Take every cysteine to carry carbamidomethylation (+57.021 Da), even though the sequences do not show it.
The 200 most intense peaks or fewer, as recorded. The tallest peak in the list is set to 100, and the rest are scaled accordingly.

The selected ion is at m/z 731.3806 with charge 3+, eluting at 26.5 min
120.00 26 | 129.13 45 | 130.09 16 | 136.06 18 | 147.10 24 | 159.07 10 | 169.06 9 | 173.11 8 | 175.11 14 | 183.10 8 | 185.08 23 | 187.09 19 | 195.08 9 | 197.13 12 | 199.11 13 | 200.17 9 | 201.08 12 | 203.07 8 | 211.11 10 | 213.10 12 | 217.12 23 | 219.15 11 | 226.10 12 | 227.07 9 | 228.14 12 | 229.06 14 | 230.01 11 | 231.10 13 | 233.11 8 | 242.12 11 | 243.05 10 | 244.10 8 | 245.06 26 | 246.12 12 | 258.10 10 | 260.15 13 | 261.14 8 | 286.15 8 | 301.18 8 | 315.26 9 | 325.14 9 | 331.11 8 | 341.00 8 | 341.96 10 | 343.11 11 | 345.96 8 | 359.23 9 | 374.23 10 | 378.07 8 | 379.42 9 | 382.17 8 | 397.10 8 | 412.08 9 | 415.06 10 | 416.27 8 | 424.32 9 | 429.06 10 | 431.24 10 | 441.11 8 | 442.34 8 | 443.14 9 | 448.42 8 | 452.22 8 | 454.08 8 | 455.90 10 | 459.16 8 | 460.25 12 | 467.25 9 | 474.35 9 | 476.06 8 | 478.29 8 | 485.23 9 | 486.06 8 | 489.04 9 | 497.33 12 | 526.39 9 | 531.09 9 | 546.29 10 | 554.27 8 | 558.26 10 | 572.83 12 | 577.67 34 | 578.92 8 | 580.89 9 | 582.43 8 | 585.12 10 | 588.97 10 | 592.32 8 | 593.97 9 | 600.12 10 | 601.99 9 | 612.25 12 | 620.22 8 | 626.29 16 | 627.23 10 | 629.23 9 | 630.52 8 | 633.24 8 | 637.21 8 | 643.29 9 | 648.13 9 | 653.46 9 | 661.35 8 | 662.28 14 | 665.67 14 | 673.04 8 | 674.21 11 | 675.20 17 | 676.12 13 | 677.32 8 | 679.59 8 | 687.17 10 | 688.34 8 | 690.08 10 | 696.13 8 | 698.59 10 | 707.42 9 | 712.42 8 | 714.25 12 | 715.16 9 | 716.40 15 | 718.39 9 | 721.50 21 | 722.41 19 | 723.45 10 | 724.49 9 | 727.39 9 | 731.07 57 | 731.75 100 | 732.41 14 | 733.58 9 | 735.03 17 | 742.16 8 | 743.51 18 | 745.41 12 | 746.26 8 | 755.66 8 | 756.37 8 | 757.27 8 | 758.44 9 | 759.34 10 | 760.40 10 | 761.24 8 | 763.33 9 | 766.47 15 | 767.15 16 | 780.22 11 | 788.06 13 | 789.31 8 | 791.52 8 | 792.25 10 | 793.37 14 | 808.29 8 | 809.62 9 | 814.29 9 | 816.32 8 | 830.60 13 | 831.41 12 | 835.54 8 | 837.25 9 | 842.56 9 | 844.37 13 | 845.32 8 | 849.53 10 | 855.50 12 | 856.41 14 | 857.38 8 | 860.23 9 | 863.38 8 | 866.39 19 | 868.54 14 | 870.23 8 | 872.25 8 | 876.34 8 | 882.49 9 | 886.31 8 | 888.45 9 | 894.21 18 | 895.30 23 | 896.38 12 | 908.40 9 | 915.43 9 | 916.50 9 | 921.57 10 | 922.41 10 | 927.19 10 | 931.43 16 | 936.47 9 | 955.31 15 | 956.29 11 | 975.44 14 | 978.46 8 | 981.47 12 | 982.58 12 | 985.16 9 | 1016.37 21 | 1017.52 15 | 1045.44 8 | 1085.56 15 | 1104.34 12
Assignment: ETTEATQTWKPDVFVQALK (almost certain)
Mods: none
Bond coverage: 10 of 18
Source protein: Not1, isoform H (Not1, A0A0B4LEZ3)
Identified fragments: y1-H2O (129.13); imm. F (120.00); y1 (147.10); y15²⁺ (866.39); y12²⁺ (716.40); y2 (260.15); b2 (231.10); y5 (558.26); imm. W (159.07); b10²⁺ (588.97); y3 (331.11); y4 (459.16); b6 (633.24)

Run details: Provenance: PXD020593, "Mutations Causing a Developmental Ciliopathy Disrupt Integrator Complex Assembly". Species in the dataset: Drosophila melanogaster and Homo sapiens. Digestion of the proteins employed trypsin. Measured on Orbitrap Fusion. MS2 resolution: low (0.5 m/z tolerance).